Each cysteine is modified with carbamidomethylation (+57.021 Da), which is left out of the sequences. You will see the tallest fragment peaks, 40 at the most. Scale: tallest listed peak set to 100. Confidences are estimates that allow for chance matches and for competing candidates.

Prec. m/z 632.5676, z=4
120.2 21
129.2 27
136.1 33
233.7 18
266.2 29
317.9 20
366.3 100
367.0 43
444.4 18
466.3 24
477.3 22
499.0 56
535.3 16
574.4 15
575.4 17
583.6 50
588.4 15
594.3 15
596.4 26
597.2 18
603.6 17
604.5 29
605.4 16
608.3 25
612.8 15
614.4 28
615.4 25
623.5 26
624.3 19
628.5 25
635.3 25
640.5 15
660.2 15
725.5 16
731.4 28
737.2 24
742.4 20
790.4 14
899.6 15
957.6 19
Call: no reliable match

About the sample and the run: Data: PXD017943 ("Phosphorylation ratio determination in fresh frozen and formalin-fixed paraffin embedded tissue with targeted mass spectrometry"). The sample originates from Homo sapiens. The sample: material: fresh frozen brain tissue; clinical group: normal brain. Source instrument: Orbitrap Fusion Lumos. Fragment m/z values are accurate only to about 0.5.